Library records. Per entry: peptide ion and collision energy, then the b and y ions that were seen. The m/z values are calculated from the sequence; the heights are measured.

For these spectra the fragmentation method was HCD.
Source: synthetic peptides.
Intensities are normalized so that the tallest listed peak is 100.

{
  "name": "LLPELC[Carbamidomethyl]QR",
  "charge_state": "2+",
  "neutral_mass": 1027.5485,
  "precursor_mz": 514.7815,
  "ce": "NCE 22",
  "mz": [175.119,227.175,303.178,324.228,401.697,453.271,458.239,463.208,566.355,576.292,705.335,802.388,854.444,915.472],
  "I": [1,8,1,1,100,1,1,1,1,1,1,16,1,1],
  "ann": ["y1","b2","y2","b3","y6 2+","b4","y7 2+","y3","b5","y4","y5","y6","b7","y7"]
}

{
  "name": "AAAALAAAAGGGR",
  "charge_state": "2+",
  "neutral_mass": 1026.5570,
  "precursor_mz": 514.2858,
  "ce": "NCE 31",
  "mz": [143.081,175.119,214.119,285.156,289.162,346.183,398.240,417.220,469.277,488.258,540.314,559.295,611.351,630.332,743.416,814.453,885.490],
  "I": [19,13,44,43,3,17,25,23,20,39,8,70,5,100,37,22,8],
  "ann": ["b2","y1","b3","b4","y3","y4","b5","y5","b6","y6","b7","y7","b8","y8","y9","y10","y11"]
}

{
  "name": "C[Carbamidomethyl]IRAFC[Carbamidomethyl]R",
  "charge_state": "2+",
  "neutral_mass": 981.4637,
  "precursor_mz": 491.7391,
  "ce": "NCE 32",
  "mz": [175.119,274.122,324.668,335.150,355.182,411.724,430.223,482.218,501.260,553.255,648.329,808.359],
  "I": [76,21,3,15,11,5,19,41,12,100,66,40],
  "ann": ["y1","b2","b5 2+","y2","y5 2+","y6 2+","b3","y3","b4","y4","b5","b6"]
}

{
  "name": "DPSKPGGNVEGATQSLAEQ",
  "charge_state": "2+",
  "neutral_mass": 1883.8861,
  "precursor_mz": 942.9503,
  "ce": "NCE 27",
  "mz": [147.076,213.087,276.119,300.119,347.156,428.214,460.240,547.272,555.265,582.288,605.789,639.310,669.818,675.331,713.334,753.353,769.876,776.378,805.394,836.910,852.421,869.916,885.437,904.437,981.464,1033.480,1038.485,1109.522,1210.570,1338.628,1425.661,1457.687,1538.745,1585.782,1609.782,1738.824],
  "I": [100,17,55,30,56,59,23,30,5,3,9,5,15,12,43,6,31,11,59,4,30,32,9,8,43,7,11,47,33,48,25,54,54,4,60,13],
  "ann": ["y1","b2","y2","b3","y3","b4","y4","y5","b12 2+","b6","b13 2+","b7","b14 2+","y6","b15 2+","b8","b16 2+","y7","b17 2+","y17 2+","b9","b18 2+","y18 2+","y9","b10","y10","b11","b12","b13","b14","b15","y15","b16","y16","b17","b18"]
}

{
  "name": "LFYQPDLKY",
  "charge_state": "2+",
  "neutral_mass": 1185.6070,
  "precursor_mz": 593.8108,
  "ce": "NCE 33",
  "mz": [182.081,261.160,310.176,318.174,423.260,424.223,463.735,537.269,538.287,552.282,635.340,763.398,764.361,926.462,1073.530],
  "I": [6,50,25,1,20,6,1,1,4,3,100,7,3,40,12],
  "ann": ["y1","b2","y2","y5 2+","y3","b3","y7 2+","y8 2+","y4","b4","y5","y6","b6","y7","y8"]
}

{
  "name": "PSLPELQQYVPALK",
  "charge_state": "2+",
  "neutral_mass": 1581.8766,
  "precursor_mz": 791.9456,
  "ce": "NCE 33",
  "mz": [147.113,185.092,260.197,298.176,331.234,395.229,428.287,524.271,527.355,637.356,643.361,690.419,699.903,765.414,818.477,893.473,946.536,1056.536,1059.620,1155.604,1188.662,1285.715,1485.831],
  "I": [12,51,18,16,6,2,100,6,10,5,21,12,5,4,11,8,10,5,10,4,6,33,2],
  "ann": ["y1","b2","y2","b3","y3","b4","y4","b5","y5","b6","y11 2+","y6","y12 2+","b7","y7","b8","y8","b9","y9","b10","y10","y11","y13"]
}

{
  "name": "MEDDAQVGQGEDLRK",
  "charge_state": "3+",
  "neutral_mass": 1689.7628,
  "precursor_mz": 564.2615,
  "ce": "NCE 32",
  "mz": [147.113,261.090,359.198,416.298,451.738,501.272,531.325,565.302,600.820,658.334,660.367,690.240,715.847,717.389,780.368,845.448,902.469,1001.537,1129.596],
  "I": [69,32,14,32,23,22,20,20,23,18,15,17,80,52,89,26,100,57,15],
  "ann": ["y1","b2","y6 2+","y3","y8 2+","y9 2+","y4","y10 2+","y11 2+","y12 2+","y5","b6","y13 2+","y6","y14 2+","y7","y8","y9","y10"]
}

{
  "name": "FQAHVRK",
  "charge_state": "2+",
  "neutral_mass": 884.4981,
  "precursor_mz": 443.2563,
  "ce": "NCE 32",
  "mz": [147.113,270.174,276.134,303.214,347.171,402.282,539.341,583.299,610.378,738.437],
  "I": [38,3,30,5,5,13,30,4,100,7],
  "ann": ["y1","y4 2+","b2","y2","b3","y3","y4","b5","y5","y6"]
}

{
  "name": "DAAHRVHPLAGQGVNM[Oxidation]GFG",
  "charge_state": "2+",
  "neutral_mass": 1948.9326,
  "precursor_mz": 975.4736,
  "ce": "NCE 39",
  "mz": [187.071,223.108,395.167,499.270,534.789,551.268,563.299,627.329,650.337,655.839,705.373,762.395,787.396,917.960,997.533,1068.570],
  "I": [11,12,12,19,9,51,7,12,22,23,5,7,100,21,16,13],
  "ann": ["b2","y2","b4","b9 2+","b10 2+","b5","b11 2+","b12 2+","b6","b13 2+","b14 2+","b15 2+","b7","y18 2+","b9","b10"]
}

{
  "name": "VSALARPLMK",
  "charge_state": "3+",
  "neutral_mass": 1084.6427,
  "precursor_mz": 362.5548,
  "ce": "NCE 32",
  "mz": [147.113,187.108,258.145,278.153,358.218,371.229,414.760,450.278,470.276,488.290,493.794,644.391,715.428,828.512,899.549],
  "I": [100,18,4,26,4,4,21,12,5,16,17,12,70,53,6],
  "ann": ["y1","b2","b3","y2","y6 2+","b4","y7 2+","y8 2+","b9 2+","y4","y9 2+","y5","y6","y7","y8"]
}

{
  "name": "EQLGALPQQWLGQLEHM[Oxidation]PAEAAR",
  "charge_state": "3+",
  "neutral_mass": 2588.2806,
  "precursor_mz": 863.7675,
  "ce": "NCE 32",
  "mz": [175.119,246.156,258.108,317.193,371.193,446.236,499.251,614.326,663.317,719.859,761.361,876.928,898.420,989.484,1046.026,1110.055,1140.547,1166.597,1325.627,1438.711],
  "I": [16,8,57,9,13,8,15,61,10,11,10,9,13,100,21,8,17,8,35,15],
  "ann": ["y1","y2","b2","y3","b3","y4","b5","y6","y12 2+","y13 2+","y7","y15 2+","y8","y17 2+","y18 2+","y20 2+","y10","y21 2+","y12","y13"]
}

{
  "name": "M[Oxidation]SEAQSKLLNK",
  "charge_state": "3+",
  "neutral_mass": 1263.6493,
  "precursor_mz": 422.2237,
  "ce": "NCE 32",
  "mz": [131.081,147.113,235.075,244.166,261.156,308.213,351.729,364.117,374.240,415.758,435.154,451.277,487.324,515.798,559.314,615.419,702.451,830.509,901.547],
  "I": [2,62,15,4,63,4,17,6,40,17,7,100,47,15,20,13,57,11,12],
  "ann": ["y2 2+","y1","b2","y4 2+","y2","y5 2+","y6 2+","b3","y3","y7 2+","b4","y8 2+","y4","y9 2+","y10 2+","y5","y6","y7","y8"]
}

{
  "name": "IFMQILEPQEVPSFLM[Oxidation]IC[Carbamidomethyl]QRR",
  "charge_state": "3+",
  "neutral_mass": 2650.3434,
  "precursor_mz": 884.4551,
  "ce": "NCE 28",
  "mz": [175.119,261.160,392.200,520.259,633.343,662.337,711.871,746.427,776.392,840.421,875.470,888.948,953.469,992.513,1010.011,1066.553,1130.583,1196.103,1269.637],
  "I": [3,22,3,16,10,3,5,2,3,1,4,100,38,1,64,29,13,13,1],
  "ann": ["y1","b2","b3","b4","b5","y10 2+","y11 2+","b6","y12 2+","y13 2+","b7","y14 2+","y15 2+","y7","y16 2+","y17 2+","y18 2+","y19 2+","y20 2+"]
}

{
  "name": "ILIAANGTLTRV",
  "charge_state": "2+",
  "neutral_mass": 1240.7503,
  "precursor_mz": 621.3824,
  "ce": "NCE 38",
  "mz": [118.086,227.175,274.187,340.259,375.235,411.297,488.319,508.298,589.367,646.388,760.431,831.468,902.505,1015.589,1128.674],
  "I": [1,100,3,12,7,3,8,1,6,24,37,54,89,58,8],
  "ann": ["y1","b2","y2","b3","y3","b4","y4","y10 2+","y5","y6","y7","y8","y9","y10","y11"]
}